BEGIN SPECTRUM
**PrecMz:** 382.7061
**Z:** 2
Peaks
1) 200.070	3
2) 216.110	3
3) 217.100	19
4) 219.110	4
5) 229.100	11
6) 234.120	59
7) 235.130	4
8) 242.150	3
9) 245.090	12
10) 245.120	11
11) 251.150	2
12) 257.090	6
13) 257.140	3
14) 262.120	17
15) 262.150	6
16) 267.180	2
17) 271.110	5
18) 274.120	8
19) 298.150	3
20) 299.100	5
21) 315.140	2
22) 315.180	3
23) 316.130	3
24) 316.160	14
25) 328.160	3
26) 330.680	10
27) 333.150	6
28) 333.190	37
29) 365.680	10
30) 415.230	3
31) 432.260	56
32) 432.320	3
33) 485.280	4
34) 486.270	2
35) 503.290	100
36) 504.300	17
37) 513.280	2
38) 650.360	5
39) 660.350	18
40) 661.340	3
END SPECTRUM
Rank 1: NFAVASR (very high)
Calculated mass: 763.3977 Da; Explained intensity: 71%; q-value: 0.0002; From protein: Protein disulfide-isomerase A3 (Pdia3, P11598); Residues: 298-304; Observed mass: 763.398 Da; Order not shown by the fragments: S6-R7
Fragment annotation: 219.11: internal FA | 234.12: a(2) | 242.15: internal AVA | 245.09: b(2)-NH3 | 245.12: y(2)-NH3 | 262.12: b(2) | 262.15: y(2) | 315.14: b(3)-H2O | 315.18: y(3)-H2O | 316.13: b(3)-NH3 | 316.16: y(3)-NH3 | 333.15: b(3) | 333.19: y(3) | 415.23: y(4)-NH3 | 432.26: y(4) | 485.28: y(5)-H2O | 486.27: y(5)-NH3 | 503.29: y(5) | 650.36: y(6)

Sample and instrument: This one is from Rattus norvegicus. The study compares the hepatotoxicity of 3-n-butylphthalide and its major metabolites in primary human and rat hepatocytes, and maps covalent protein adducts formed by the reactive metabolite 3-OH-NBP. It also tests whether glutathione or N-acetylcysteine reduces these adducts. The single deposited run appears to be a control sample from rat hepatocytes. Digestion enzyme: trypsin. The instrument was Q Exactive HF-X.